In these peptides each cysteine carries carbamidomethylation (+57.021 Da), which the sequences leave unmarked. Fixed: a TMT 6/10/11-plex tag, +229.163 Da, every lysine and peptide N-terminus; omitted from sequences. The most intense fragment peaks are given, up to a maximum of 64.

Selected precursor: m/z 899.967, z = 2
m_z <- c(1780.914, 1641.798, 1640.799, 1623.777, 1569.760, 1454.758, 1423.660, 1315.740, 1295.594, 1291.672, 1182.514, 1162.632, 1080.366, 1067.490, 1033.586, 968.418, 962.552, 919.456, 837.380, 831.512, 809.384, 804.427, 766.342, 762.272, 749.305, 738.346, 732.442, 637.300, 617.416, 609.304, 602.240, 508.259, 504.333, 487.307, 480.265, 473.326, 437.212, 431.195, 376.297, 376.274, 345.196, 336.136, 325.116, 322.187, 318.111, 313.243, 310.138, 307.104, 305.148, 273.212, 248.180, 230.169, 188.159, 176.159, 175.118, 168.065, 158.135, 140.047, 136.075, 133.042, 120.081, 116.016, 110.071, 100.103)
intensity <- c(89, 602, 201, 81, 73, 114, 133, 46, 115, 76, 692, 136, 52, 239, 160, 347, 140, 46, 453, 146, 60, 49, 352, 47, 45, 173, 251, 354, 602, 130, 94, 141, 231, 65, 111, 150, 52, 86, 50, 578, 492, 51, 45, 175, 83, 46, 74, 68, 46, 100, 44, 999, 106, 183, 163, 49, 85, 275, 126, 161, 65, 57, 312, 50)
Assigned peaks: 230.169 (whole tag), 1182.514 (b8), 617.416 (y3), 376.274 (y1), 345.196 (b1), 837.380 (b5), 637.300 (b3), 766.342 (b4), 968.418 (b6), 732.442 (y4), 1067.490 (b7), 504.333 (y2), 738.346 (a4), 1033.586 (y7), 831.512 (y5), 508.259 (b2), 962.552 (y6), 1162.632 (y8), 1423.660 (b10), 609.304 (a3), 136.075 (imm(Y)), 1295.594 (b9), 480.265 (a2), 431.195 (int. EAMV), 1291.672 (y9), 487.307 (y2-NH3), 809.384 (a5)
Likeliest peptide: DYEEAMVDLQK 0.99
Chemical formula: C73[13C]8H129N15[15N]2O26S; Calculated monoisotopic mass: 1797.9224 Da; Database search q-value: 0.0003; Protein: Peptidyl-prolyl cis-trans isomerase D (NEMVEDRAFT_v1g103092, A7S3C4); Organism: Nematostella vectensis; Order taken from the database: none

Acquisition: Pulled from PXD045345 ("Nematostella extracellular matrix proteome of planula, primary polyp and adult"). organism=Nematostella vectensis. Sample conditions: material: decellularized mesoglea (extracellular matrix). Digestion enzyme: trypsin. Acquired on Q Exactive.